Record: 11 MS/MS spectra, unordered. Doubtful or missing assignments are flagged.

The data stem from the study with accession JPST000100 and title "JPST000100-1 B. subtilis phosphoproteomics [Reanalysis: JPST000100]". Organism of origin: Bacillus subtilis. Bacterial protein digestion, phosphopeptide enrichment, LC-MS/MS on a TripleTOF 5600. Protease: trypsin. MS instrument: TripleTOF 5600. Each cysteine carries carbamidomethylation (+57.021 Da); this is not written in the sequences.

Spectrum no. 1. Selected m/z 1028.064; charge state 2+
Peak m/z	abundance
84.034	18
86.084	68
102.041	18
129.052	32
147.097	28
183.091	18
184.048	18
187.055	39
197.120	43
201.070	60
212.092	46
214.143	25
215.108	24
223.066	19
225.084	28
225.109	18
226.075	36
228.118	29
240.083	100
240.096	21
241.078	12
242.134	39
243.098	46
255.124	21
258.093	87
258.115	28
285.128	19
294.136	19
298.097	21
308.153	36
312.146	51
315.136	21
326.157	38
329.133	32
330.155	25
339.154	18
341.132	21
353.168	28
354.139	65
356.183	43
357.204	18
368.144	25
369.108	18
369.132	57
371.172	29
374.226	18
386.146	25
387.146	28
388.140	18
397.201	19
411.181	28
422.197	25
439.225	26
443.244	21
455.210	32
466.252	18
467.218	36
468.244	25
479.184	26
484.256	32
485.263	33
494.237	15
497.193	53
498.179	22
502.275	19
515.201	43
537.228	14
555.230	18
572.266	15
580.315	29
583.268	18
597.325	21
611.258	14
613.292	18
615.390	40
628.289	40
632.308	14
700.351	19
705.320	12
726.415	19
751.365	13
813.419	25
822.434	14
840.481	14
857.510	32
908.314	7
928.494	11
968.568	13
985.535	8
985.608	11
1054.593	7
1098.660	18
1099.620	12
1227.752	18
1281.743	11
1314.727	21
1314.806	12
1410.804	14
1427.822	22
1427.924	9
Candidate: EGAEQIISEIQNQLQNLK
P(correct): 90%
Marked peaks: b3-18 240.10, y3-17 357.20, b4-18 369.13, b4 387.15, y4-17 485.26, b5-18 497.19, b5-17 498.18, b5 515.20, b6-17 611.26, y5 615.39, b6 628.29, y6-17 726.42, y8 985.54, y11 1314.73

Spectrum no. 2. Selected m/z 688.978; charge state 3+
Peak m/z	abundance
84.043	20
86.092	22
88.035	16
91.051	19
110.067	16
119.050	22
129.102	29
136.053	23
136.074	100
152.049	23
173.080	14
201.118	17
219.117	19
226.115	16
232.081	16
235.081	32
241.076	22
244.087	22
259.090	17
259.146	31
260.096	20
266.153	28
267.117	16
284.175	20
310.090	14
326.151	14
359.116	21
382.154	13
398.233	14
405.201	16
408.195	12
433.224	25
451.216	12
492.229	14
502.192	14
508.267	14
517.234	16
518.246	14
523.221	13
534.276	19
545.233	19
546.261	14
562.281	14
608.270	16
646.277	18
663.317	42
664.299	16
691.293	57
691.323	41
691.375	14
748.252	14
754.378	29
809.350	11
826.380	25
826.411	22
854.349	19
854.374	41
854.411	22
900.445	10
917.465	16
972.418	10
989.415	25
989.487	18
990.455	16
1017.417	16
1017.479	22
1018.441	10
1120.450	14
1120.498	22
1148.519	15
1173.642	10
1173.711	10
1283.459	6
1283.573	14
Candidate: RFEEEYYMYLDQNHK
P(correct): 99%
Marked peaks: y1-18 129.10, Y immonium 136.07, y2 284.18, int MYL 408.20, b3 433.22, y4-18 508.27, b4-17 545.23, a5 663.32, b5 691.29, y6 754.38, a6 826.38, b6 854.37, y7-17 900.45, y7 917.47, b7 1017.42

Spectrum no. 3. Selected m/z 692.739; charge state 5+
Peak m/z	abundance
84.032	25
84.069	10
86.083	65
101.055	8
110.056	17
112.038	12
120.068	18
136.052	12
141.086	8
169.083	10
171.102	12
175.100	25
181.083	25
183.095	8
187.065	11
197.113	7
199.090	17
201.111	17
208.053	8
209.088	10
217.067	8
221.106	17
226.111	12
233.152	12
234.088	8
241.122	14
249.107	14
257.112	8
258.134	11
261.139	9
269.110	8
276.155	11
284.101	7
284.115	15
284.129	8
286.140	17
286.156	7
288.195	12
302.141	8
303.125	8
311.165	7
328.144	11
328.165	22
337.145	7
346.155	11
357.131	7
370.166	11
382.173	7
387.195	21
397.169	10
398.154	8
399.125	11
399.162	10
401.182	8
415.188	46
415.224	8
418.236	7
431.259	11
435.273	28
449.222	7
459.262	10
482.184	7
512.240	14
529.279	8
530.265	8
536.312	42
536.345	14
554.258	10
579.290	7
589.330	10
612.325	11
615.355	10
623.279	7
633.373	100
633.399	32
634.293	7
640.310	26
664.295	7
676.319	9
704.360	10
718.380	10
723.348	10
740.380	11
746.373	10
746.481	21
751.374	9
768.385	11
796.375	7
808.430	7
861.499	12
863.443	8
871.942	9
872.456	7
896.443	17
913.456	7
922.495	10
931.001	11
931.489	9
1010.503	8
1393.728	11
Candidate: REEPQQQNT[+79.9663]VSRHTSQPADDTLDIPTFLR
P(correct): 45%
Lower-ranked matches: REEPQQQNTVSRHTS[+79.9663]QPADDTLDIPTFLR, 15%; REEPQQQNTVS[+79.9663]RHTSQPADDTLDIPTFLR, 10%; REEPQQQNTVSRHT[+79.9663]SQPADDTLDIPTFLR, 5%
These differ only in where the modification sits.
Marked peaks, taking the likeliest candidate: b2 286.16, a3 387.20, b3 415.19, y3 435.27, int IPTF 459.26, b4 512.24, y4 536.31, y5-18 615.36, b5-17 623.28, y5 633.37, b5 640.31, y7 861.50

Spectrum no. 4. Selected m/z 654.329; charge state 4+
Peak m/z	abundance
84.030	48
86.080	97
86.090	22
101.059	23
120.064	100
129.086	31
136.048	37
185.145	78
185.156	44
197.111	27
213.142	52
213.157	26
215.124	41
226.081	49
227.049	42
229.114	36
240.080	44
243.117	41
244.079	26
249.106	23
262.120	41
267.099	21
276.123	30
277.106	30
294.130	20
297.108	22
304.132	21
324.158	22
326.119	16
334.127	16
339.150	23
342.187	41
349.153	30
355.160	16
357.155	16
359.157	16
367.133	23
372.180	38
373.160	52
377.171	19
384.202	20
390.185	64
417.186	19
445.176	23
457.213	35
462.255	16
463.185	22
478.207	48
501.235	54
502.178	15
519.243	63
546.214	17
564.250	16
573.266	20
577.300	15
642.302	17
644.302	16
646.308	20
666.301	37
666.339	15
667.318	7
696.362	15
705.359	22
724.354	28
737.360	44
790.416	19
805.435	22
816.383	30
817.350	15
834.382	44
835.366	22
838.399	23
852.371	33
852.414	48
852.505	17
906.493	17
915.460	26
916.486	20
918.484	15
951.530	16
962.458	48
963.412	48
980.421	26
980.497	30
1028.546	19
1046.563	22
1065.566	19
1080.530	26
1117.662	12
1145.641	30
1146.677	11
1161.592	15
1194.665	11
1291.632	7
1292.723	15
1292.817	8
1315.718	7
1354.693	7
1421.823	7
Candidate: VLEINPNHEVFQTLQDAFEQDK
P(correct): 90%
Marked peaks: b2 213.16, y3-18 372.18, y4-18 501.24, y4 519.24, y5 666.30, y6 737.36, y7 852.37, y8-17 963.41, y8 980.42

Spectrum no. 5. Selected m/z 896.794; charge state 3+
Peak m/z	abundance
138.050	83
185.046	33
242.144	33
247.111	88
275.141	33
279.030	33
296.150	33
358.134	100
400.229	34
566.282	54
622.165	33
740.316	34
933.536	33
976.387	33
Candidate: DNQLLKPDEPGHHHHHHGTLLQK
P(correct): 60%
Marked peaks: b3 358.13, y8 933.54

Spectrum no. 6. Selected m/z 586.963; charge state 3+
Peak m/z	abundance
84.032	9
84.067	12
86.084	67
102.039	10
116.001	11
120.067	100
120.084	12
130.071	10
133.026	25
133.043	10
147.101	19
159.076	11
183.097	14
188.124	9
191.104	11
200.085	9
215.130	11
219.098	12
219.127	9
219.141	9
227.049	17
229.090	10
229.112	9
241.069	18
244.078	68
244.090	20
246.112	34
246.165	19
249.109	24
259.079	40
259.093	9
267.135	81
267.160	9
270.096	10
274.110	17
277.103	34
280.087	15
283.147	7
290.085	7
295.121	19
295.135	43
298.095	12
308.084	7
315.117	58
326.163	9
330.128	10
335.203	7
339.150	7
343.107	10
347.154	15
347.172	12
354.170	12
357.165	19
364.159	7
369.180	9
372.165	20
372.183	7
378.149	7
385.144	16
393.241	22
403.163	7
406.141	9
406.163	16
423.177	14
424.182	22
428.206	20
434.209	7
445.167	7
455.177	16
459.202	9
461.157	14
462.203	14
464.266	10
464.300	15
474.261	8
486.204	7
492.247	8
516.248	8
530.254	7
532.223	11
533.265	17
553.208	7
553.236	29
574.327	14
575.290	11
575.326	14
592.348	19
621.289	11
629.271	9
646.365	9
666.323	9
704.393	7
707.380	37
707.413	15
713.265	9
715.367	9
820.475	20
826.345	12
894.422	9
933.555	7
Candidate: FFEEICLLDQAFVK
P(correct): 90%
Marked peaks: F immonium 120.08, C(cam) immonium 133.04, b3 424.18, y4 464.30, b4 553.24, y5-17 575.33, y5 592.35, b5 666.32, y6 707.38, y7 820.48, b6 826.35, y8 933.56

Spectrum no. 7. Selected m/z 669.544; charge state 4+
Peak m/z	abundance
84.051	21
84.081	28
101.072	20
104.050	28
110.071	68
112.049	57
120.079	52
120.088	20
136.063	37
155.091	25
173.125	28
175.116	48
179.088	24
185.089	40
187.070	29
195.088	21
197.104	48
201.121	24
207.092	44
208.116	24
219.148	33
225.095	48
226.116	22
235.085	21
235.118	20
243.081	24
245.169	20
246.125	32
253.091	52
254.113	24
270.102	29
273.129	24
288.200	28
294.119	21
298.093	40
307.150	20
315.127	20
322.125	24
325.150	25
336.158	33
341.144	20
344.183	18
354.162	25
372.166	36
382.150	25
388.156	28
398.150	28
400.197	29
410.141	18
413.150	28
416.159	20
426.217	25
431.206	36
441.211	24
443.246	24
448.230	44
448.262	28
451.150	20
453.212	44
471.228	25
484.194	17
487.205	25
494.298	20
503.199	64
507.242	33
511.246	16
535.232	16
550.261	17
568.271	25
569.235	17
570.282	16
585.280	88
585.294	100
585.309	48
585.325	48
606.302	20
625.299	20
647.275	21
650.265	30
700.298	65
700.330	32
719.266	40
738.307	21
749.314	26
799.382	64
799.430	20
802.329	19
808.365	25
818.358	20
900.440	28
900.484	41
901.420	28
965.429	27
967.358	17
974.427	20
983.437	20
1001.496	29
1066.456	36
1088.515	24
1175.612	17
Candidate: VFSHYDSMTVGEM[+15.9949]SSTTVDHCIR
P(correct): 60%
Lower-ranked matches: VFSHYDSM[+15.9949]TVGEMSSTTVDHCIR, 35%
These differ only in where the modification sits.
Marked peaks, taking the likeliest candidate: M immonium 104.05, H immonium 110.07, F immonium 120.08, y1 175.12, a2 219.15, y2 288.20, int FSH 372.17, int SHY 388.16, y6(2+) 400.20, y3-17 431.21, y3 448.23, b4-18 453.21, b4 471.23, b8(2+) 484.19, y4-17 568.27, y4 585.29, y5 700.33, b6 749.31, y6 799.38, b7-18 818.36, y7 900.44, y8 1001.50, y9 1088.52

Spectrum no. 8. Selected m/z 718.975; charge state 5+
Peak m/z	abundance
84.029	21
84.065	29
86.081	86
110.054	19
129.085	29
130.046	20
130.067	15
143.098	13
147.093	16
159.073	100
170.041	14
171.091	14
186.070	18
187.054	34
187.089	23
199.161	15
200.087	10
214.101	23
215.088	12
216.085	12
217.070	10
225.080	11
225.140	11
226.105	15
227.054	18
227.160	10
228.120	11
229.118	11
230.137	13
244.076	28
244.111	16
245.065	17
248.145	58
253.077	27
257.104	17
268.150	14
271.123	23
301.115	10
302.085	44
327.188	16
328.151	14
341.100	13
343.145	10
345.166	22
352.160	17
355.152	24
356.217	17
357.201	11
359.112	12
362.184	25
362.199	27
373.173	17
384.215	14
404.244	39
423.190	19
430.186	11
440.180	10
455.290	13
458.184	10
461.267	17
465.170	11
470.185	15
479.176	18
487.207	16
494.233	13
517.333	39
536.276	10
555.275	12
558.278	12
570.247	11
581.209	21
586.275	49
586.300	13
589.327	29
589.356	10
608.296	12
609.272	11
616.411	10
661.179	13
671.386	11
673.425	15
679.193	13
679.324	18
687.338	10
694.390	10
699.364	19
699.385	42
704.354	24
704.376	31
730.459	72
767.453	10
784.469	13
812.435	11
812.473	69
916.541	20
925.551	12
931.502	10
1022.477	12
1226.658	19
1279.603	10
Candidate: KDENVLLIGEDVAGGAAVDHLQDDEAWGGVLGVTK
P(correct): 90%
Marked peaks: b3(2+) 187.09, b4(2+) 244.11, b3 373.17, y4 404.24, b4-17 470.19, b4 487.21, y5 517.33, b5 586.28, y6 616.41, y7 673.43, b6 699.36, y8 730.46, b7 812.44, y9 916.54, b8 925.55

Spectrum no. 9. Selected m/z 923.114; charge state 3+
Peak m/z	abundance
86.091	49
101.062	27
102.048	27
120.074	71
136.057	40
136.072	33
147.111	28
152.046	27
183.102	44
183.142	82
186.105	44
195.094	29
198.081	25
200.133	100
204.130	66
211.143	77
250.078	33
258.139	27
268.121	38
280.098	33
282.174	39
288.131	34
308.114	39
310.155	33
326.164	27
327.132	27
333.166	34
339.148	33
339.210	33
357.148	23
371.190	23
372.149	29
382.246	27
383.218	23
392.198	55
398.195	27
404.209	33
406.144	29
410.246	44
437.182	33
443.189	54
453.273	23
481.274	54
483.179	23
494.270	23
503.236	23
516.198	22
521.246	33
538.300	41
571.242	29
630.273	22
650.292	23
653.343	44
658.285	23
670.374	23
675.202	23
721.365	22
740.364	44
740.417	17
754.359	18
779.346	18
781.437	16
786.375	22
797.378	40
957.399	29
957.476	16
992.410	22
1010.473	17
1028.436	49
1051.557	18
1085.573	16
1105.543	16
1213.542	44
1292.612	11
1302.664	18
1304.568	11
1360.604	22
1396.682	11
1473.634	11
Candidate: NIPIAGAAGDQQSALFGQACFEEGMGK
P(correct): 90%
Marked peaks: y1 147.11, y4 392.20, y5-18 503.24, y5 521.25, y6 650.29, y7-18 779.35, y8 957.40, y9 1028.44, y24-17(2+) 1213.54, y12 1360.60, y13 1473.63

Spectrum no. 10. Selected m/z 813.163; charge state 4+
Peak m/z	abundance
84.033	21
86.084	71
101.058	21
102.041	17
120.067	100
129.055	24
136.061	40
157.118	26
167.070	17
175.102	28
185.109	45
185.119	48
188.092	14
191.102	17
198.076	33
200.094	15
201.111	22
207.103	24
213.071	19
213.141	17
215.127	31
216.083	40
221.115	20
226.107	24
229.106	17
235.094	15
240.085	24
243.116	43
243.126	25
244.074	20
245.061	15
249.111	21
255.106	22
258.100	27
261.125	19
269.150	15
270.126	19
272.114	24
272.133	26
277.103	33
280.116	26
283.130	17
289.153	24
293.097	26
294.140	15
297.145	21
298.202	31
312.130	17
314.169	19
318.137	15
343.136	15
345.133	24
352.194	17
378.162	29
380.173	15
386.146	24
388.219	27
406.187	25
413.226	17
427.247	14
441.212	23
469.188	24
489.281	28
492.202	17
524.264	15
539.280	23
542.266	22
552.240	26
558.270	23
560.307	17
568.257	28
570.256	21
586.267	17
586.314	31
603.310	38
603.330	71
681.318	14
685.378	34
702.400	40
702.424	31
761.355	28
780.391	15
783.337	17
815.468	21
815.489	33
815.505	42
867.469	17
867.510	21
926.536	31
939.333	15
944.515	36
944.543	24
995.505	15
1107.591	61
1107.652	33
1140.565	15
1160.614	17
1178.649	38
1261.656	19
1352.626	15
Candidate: IALEFVGHPQCTVNTFEQAYEIVNTVNR
P(correct): 90%
Marked peaks: y2-17 272.13, b4 427.25, y4 489.28, y5 603.33, y6 702.40, y7 815.47, b8 867.47, y8 944.52, y9 1107.59, y10-18 1160.61

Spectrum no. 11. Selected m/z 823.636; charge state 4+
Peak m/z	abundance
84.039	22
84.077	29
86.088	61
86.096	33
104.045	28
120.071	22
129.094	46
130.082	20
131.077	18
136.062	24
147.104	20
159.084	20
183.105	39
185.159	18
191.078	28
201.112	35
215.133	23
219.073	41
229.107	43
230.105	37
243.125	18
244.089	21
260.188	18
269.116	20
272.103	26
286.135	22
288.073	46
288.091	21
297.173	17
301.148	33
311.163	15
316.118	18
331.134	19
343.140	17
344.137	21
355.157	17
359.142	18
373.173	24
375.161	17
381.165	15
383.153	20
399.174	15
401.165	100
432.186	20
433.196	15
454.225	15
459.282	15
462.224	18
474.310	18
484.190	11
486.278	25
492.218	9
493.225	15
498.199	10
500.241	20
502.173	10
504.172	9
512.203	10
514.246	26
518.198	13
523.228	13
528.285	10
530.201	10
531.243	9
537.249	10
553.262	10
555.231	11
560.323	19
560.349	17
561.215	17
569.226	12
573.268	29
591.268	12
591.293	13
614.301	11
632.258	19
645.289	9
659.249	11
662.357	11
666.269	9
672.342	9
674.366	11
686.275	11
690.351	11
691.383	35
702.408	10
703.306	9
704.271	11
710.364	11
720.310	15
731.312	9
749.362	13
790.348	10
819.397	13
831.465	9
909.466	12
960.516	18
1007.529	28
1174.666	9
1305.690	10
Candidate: LDGDIVEDAKFEGEGCSISMASASMMTQAIK
P(correct): 60%
Marked peaks: L/I immonium 86.10, b3 286.14, a4 373.17, b4-18 383.15, b4 401.17, b5 514.25, y5 560.35, y6-17 674.37, y6 691.38, y8 909.47